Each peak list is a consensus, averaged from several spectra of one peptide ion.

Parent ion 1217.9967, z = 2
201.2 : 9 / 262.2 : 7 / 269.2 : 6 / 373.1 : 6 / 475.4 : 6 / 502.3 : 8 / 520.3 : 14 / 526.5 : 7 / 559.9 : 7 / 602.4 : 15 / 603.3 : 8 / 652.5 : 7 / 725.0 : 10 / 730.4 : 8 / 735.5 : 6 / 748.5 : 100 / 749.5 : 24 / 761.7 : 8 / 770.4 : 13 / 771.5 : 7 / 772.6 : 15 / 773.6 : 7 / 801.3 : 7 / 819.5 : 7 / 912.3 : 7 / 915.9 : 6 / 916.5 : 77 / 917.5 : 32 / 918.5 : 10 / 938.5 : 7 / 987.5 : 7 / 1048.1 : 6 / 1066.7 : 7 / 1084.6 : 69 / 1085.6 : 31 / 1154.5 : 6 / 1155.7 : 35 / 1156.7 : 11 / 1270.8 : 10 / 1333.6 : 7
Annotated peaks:
mz,ion
262.2,y(2)
269.2,b(4)-H2O
502.3,y(4)-H2O
520.3,y(4)
730.4,y(6)-H2O
748.5,y(6)
749.5,y(6) isotope
819.5,y(7)
916.5,y(8)
917.5,y(8) isotope
987.5,y(9)
1084.6,y(10)
1085.6,y(10) isotope
1155.7,y(11)
1156.7,y(11) isotope
1270.8,y(12)
1333.6,b(14)-H2O
Proposed sequence: GASAETEDADM(+15.99)ADAPAPAPMEEDK
Est. probability: 0.90
Chemical formula: C97H151N25O44S2 | Explained intensity: 71% | Order taken from the database: G1-A12, P19-M20, D23-K24

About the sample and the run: Sample organism: Zea mays. Frag. method: HCD. Low-resolution MS/MS; allow 0.5 m/z on fragment masses.